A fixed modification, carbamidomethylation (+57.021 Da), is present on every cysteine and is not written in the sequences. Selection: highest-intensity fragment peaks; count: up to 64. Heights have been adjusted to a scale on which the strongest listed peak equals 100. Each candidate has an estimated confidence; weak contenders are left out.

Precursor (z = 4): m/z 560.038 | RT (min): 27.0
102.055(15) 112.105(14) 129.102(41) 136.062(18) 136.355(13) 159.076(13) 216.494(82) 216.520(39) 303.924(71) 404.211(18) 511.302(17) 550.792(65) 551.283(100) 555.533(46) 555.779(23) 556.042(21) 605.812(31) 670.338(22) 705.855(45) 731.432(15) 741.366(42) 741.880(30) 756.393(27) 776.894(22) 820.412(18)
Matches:
1. RPASVSSAAAEHEAREPSKEK (90%)
Intensity explained: 43% | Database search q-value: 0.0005
Peak assignments:
102.055(15)(immonium E) 112.105(14)(none) 129.102(41)(y1-H2O) 136.062(18)(none) 136.355(13)(none) 159.076(13)(none) 216.494(82)(none) 216.520(39)(none) 303.924(71)(none) 404.211(18)(y10+++) 511.302(17)(b5) 550.792(65)(none) 551.283(100)(none) 555.533(46)(prec-H2O++++) 555.779(23)(prec-NH3++++) 556.042(21)(none) 605.812(31)(y10++) 670.338(22)(y11++) 705.855(45)(y12++) 731.432(15)(none) 741.366(42)(y13++) 741.880(30)(none) 756.393(27)(b8) 776.894(22)(y14++) 820.412(18)(y15++)

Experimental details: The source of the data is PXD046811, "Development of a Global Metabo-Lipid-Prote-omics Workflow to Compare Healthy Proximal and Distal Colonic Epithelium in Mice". The sample comes from Mus musculus. Conditions of this sample: genotype: wild type; health: healthy. enzyme=trypsin. MS instrument: Q Exactive HF-X | fragmentation: HCD.